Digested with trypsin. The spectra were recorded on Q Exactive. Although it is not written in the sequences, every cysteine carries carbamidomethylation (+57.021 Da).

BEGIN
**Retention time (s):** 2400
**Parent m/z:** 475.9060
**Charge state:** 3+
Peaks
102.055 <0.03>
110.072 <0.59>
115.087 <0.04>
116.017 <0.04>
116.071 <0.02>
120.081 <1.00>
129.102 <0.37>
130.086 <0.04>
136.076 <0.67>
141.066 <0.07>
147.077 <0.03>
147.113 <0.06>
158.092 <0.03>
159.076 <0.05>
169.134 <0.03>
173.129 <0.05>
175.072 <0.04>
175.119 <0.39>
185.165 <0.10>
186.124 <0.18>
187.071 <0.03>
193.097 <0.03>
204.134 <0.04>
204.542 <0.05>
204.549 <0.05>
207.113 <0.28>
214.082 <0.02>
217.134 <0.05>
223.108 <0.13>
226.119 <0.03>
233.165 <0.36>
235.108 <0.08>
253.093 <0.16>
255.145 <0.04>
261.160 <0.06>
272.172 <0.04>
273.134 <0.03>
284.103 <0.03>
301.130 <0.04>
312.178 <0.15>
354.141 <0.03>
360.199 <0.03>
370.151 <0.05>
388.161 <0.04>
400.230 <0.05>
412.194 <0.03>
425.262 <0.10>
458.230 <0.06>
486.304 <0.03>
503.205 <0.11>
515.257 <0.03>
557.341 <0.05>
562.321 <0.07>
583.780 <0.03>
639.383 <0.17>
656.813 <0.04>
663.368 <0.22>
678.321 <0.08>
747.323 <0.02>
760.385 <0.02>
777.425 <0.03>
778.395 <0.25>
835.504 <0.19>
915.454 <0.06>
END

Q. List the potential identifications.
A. LFSYHDTHLHR (prob. 0.99)

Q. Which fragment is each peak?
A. Imm-H = 110.07, Imm-F = 120.08, Imm-Y = 136.08, y1-NH3 = 158.09, y1 = 175.12, internal FS-CO = 207.11, a2 = 233.17, internal FS = 235.11, internal HD = 253.09, b2 = 261.16, internal YH-CO = 273.13, internal YH = 301.13, y2 = 312.18, internal HDT = 354.14, internal SYH-H2O = 370.15, internal SYH = 388.16, y3 = 425.26, y7^2 = 458.23, y4 = 562.32, y10^2 = 656.81, y5 = 663.37, y6-H2O = 760.39, y6 = 778.40, y7 = 915.45